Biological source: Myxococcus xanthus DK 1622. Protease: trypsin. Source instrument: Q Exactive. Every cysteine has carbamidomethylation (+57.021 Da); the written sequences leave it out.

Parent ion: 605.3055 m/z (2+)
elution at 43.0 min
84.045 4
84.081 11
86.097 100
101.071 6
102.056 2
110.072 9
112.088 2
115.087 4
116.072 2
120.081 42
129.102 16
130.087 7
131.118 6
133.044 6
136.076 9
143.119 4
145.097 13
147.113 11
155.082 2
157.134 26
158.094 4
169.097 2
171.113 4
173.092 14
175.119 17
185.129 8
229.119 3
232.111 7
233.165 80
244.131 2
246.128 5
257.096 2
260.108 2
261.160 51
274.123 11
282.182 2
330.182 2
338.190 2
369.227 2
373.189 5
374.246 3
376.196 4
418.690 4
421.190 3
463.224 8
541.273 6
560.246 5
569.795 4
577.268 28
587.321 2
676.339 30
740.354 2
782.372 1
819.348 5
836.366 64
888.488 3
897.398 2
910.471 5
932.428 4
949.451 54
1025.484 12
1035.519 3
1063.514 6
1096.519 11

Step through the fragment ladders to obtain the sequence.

Precursor: m/z 605.3055; charge: 2+; neutral mass: 1208.596 Da.

y series, read from the C-terminus, starting from water plus a proton (19.018):
y1 175.119: +156.101 = R
y3 376.196: +201.077 = a gap consistent with N + S
y4 463.224: +87.028 = S
y5 577.268: +114.044 = N
y6 676.339: +99.071 = V
y7 836.366: +160.027 = C(+57.02)
y8 949.451: +113.085 = L/I
y9 1096.519: +147.068 = F
The gap from the last y ion to the whole peptide (MH+) is 113.08, which corresponds to L/I

b series | from N-terminus | start H+ (1.007):
b2 261.160: +260.153 = a gap consistent with F + L/I
b3 374.246: +113.086 = L/I

Partial sequence: LFLCVNS<gap 201.077>R. Leu and Ile weigh the same, so both are written L.

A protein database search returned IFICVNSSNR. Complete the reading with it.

- SN: calculated 201.075, observed 201.077
Whole peptide: calculated 1208.597 Da, measured 1208.596.

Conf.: secure
Peak annotations: 86.097 -> imm L/I, 112.088 -> imm R-NH3, 120.081 -> imm F, 133.044 -> imm C(cam), 158.094 -> y1-NH3+, 175.119 -> y1+, 232.111 -> int CV-CO, 233.165 -> a2+, 246.128 -> int IC-CO, 260.108 -> int CV, 261.160 -> b2+, 274.123 -> int IC, 373.189 -> int ICV, 374.246 -> b3+, 376.196 -> y3+, 418.690 -> y7++, 421.190 -> int FIC, 463.224 -> y4+, 560.246 -> y5-NH3+, 577.268 -> y5+, 676.339 -> y6+, 819.348 -> y7-NH3+, 836.366 -> y7+, 932.428 -> y8-NH3+, 949.451 -> y8+, 1096.519 -> y9+